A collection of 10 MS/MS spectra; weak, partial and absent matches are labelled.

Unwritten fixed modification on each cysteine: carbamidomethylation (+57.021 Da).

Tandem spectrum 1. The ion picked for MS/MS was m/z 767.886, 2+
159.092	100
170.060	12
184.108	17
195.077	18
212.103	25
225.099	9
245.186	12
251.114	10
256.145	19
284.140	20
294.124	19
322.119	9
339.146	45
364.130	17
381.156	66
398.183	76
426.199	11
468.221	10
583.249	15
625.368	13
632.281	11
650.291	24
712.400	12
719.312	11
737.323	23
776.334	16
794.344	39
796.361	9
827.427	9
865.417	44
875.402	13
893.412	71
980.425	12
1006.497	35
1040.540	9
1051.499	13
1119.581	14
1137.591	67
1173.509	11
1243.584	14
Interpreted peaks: {"Imm-W": 159.092, "b3": 398.183, "y11": 1137.591, "b3-NH3": 381.156, "b2": 212.103, "internal PNVDSH": 650.291, "internal PW": 284.140, "internal PW-CO": 256.145, "b2-NH3": 195.077, "a2": 184.108, "y11-H2O": 1119.581, "y6": 625.368, "y2": 245.186, "y7": 712.400, "b11-H2O": 1173.509, "internal PNVD": 426.199, "internal SH": 225.099, "y8": 827.427, "y10": 1040.540}
Candidate sequences:
1. NPWPNVDSHSGVLL, 0.99
Bond coverage: 7 of 13

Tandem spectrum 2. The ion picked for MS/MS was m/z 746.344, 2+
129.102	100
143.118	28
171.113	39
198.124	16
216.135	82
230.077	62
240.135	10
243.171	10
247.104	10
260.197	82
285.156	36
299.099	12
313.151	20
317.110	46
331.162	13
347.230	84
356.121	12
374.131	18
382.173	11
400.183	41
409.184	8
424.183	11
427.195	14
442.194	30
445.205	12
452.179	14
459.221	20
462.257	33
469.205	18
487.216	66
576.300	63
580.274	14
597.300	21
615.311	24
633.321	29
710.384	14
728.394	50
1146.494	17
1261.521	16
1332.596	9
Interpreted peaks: nothing assigned
Candidate sequences: no peptide assigned

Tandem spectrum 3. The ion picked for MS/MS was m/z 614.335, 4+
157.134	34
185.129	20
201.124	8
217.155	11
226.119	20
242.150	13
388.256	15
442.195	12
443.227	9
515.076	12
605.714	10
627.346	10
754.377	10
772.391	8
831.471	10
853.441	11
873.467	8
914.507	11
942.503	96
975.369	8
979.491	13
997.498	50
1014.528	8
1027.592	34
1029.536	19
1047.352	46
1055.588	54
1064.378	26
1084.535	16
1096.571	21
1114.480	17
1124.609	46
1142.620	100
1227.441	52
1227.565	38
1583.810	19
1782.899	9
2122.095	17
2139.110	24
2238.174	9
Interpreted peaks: {"b10": 1142.620, "b8": 942.503, "b9": 1055.588, "b10-H2O": 1124.609, "a9": 1027.592, "b19": 2139.110, "internal PQ": 226.119, "b14": 1583.810, "b19-NH3": 2122.095, "internal QI": 242.150, "internal PQTD": 442.195, "y2": 217.155, "a8": 914.507, "b20": 2238.174, "b16": 1782.899, "internal IS": 201.124}
Candidate sequences:
1. KTIREEGQISPQTDAQLKDVVV, 0.90
Bond coverage: 7 of 21

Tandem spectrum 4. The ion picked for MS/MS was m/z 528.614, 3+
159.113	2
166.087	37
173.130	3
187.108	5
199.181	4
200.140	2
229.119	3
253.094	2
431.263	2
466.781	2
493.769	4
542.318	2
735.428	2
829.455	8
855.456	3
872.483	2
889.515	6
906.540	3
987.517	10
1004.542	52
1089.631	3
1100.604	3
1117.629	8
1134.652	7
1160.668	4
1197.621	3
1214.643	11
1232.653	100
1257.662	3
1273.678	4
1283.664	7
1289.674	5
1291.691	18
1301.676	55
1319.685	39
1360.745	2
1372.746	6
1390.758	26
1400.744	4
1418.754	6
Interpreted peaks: {"b10": 1232.653, "b11-H2O": 1301.676, "b8": 1004.542, "b11": 1319.685, "y1": 166.087, "a12": 1390.758, "a11": 1291.691, "b10-H2O": 1214.643, "b8-NH3": 987.517, "b9": 1117.629, "b12": 1418.754, "b7": 889.515, "internal SV": 187.108, "b8-H2O^2+": 493.769, "b12-H2O": 1400.744, "internal DL": 229.119, "b9-NH3": 1100.604, "a9": 1089.631, "b4": 542.318, "b6-NH3": 735.428, "internal SV-CO": 159.113, "b7-NH3": 872.483, "internal HD": 253.094}
Candidate sequences:
1. QRTRPLHDLDSVF, 0.99
Bond coverage: 7 of 12

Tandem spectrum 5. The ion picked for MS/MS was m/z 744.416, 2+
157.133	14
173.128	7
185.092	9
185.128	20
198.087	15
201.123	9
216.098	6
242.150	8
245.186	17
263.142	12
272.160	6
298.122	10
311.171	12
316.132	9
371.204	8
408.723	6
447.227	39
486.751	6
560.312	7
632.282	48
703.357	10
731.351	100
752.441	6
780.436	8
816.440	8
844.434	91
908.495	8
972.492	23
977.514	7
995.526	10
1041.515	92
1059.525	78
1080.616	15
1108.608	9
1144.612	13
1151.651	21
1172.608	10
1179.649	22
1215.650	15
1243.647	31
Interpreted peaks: {"b6": 731.351, "b9-H2O": 1041.515, "b7": 844.434, "b9": 1059.525, "b5": 632.282, "b11": 1243.647, "b8": 972.492, "b11-CH4SO": 1179.649, "internal IA": 185.128, "y2": 245.186, "internal QS-H2O": 198.087, "a11": 1215.650, "internal IA-CO": 157.133, "a10": 1144.612, "b9-CH4SO": 995.526, "b10": 1172.608, "a6": 703.357, "internal SI": 201.123, "b10-CH4SO": 1108.608, "b7-CH4SO": 780.436, "internal IQ": 242.150, "a7": 816.440, "b3": 371.204, "b8-CH4SO": 908.495, "internal SI-CO": 173.128, "internal SIA": 272.160, "b8^2+": 486.751, "internal QS": 216.098}
Candidate sequences:
1. RVDNM(ox)VIQSIALL, 0.99
Bond coverage: 8 of 12

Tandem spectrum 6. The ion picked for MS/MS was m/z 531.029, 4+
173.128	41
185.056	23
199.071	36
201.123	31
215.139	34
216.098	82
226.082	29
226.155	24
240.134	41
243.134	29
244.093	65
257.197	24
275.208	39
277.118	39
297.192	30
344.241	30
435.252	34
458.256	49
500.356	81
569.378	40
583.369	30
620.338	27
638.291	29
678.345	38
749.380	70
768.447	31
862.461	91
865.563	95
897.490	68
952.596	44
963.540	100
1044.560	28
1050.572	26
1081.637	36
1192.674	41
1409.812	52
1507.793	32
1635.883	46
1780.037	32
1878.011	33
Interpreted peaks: {"y8": 963.540, "y8-H3PO4": 865.563, "a2": 216.098, "y4": 500.356, "b2": 244.093, "y13-H3PO4": 1409.812, "y14": 1635.883, "y9-H3PO4": 952.596, "internal SL-CO": 173.128, "y5-H3PO4": 569.378, "y2": 275.208, "y10-H3PO4": 1081.637, "internal EL-CO": 215.139, "y16": 1878.011, "y16-H3PO4": 1780.037, "y13": 1507.793, "internal SL": 201.123, "internal PAK": 297.192, "b2-H2O": 226.082, "internal EL": 243.134, "y9": 1050.572, "internal PK": 226.155, "y2-H2O": 257.197}
Candidate sequences:
1. NELEKSLQESPAKS(ph)PKKK, 0.98
Bond coverage: 7 of 17

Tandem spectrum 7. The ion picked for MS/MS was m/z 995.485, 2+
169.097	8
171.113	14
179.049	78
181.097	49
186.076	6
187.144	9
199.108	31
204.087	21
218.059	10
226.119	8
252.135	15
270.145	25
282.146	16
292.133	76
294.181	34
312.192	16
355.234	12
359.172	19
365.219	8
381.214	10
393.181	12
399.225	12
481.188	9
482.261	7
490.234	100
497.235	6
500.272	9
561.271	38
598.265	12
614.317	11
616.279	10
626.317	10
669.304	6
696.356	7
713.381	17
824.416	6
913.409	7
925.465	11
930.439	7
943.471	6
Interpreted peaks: {"y4": 490.234, "y1": 179.049, "y2": 292.133, "internal PT-H2O": 181.097, "y5": 561.271, "internal PTI-H2O": 294.181, "internal PT": 199.108, "internal APT": 270.145, "internal PTI": 312.192, "internal APT-H2O": 252.135, "internal VA": 171.113, "b6-H2O": 598.265, "y3": 393.181, "internal PTTV": 399.225, "internal PTTVTN": 614.317, "b6": 616.279, "b2": 218.059, "internal PTTVT": 500.272, "internal AP": 169.097, "b9-NH3": 913.409, "b9": 930.439}
Candidate sequences:
1. GCPTTVTNVETVAVAPTIC, 0.90
Bond coverage: 8 of 18

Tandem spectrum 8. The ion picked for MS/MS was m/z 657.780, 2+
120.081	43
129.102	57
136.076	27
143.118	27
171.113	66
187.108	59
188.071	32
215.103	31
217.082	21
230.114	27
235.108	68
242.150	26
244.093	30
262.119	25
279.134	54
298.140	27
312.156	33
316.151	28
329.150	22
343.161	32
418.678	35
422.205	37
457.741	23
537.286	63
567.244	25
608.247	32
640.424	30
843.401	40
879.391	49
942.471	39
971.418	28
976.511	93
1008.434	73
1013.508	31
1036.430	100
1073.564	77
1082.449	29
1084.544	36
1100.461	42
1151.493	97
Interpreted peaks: {"b10": 1036.430, "a10": 1008.434, "a2": 187.108, "y2": 279.134, "y10": 1100.461, "b2": 215.103, "y10-H2O": 1082.449, "y9": 971.418, "a3": 316.151, "Imm-Y": 136.076, "internal LAG": 242.150}
Candidate sequences:
1. VDEVLAGNAEPY, carrying a calcium ion in place of two protons (+37.947 Da) at an undetermined site, 0.40

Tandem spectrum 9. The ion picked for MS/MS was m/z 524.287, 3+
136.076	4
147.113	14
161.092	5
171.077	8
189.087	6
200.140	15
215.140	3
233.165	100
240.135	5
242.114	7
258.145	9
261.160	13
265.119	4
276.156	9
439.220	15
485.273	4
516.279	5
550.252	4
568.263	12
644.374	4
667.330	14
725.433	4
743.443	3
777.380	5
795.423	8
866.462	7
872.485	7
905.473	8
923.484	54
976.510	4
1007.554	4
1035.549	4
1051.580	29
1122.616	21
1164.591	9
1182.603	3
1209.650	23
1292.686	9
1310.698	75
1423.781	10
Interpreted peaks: {"a2": 233.165, "y12": 1310.698, "y8": 923.484, "y9": 1051.580, "y11": 1209.650, "y10": 1122.616, "y3": 439.220, "internal AK": 200.140, "y5": 667.330, "y1": 147.113, "b2": 261.160, "y4": 568.263, "y13": 1423.781, "y12-H2O": 1292.686, "y2-H2O": 258.145, "y2": 276.156, "y6": 795.423, "y8-H2O": 905.473, "internal TS-H2O": 171.077, "y7": 866.462, "internal TS": 189.087, "internal TS-CO": 161.092, "Imm-Y": 136.076, "y4-H2O": 550.252, "internal IT": 215.140}
Candidate sequences:
1. FITSAKGAKVEYEK, 0.99
Bond coverage: 13 of 13

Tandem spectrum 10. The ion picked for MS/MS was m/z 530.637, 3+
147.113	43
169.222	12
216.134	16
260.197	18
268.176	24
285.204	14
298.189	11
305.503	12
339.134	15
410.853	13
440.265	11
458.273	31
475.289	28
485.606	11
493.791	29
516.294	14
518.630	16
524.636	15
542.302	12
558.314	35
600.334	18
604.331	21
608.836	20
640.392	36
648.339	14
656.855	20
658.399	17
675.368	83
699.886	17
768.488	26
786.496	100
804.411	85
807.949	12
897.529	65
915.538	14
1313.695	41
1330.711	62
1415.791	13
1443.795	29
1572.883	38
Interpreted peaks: {"b7": 786.496, "y7": 804.411, "y6": 675.368, "b8-H2O": 897.529, "b12": 1330.711, "y1": 147.113, "b12-NH3": 1313.695, "b6-H2O": 640.392, "b10^2+": 558.314, "b8^2+": 458.273, "b13": 1443.795, "b9^2+": 493.791, "y4": 475.289, "b7-H2O": 768.488, "b2-NH3": 268.176, "y5": 604.331, "b12-H2O^2+": 656.855, "b11^2+": 608.836, "y2": 260.197, "b6": 658.399, "internal SK": 216.134, "precursor-H2O^3+": 524.636, "b2": 285.204, "b8": 915.538, "a13": 1415.791}
Candidate sequences:
1. KRKGTSKEAETNIK, 0.99
Bond coverage: 9 of 13

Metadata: The material is from Caenorhabditis elegans. Enzymatic digestion was performed using chymotrypsin.